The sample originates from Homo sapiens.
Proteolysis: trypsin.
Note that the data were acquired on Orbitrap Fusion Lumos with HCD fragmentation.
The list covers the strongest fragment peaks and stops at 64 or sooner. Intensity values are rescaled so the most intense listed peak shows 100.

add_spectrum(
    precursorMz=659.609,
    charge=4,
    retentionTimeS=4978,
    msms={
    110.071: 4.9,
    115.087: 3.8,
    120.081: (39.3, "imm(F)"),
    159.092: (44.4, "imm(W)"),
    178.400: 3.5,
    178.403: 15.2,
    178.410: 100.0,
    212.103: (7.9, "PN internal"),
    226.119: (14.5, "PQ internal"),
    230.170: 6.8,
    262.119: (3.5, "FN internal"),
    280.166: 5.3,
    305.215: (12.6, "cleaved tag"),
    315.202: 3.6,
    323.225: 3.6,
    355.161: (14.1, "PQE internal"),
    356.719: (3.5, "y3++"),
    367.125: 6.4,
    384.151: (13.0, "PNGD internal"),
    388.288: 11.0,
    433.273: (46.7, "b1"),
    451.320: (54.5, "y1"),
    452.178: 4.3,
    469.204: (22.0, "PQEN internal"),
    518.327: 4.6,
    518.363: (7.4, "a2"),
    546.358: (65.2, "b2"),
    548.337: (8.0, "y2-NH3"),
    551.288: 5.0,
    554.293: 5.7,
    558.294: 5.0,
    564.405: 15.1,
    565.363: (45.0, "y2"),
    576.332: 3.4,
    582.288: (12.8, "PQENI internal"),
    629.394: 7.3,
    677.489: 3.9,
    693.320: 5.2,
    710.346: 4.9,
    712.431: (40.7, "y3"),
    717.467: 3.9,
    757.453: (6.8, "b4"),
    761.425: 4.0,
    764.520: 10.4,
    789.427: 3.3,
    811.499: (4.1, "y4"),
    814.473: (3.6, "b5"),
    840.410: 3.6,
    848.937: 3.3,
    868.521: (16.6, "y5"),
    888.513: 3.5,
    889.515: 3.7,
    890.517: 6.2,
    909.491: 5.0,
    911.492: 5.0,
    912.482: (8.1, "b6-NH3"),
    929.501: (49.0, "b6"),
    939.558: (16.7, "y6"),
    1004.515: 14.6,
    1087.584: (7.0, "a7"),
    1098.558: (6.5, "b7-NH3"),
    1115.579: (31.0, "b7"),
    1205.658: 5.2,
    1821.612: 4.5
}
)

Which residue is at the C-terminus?
K, that is, lysine.

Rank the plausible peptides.
1) [TMTpro]-QLPNGDWPQENIAGVFNK[TMTpro] - almost certain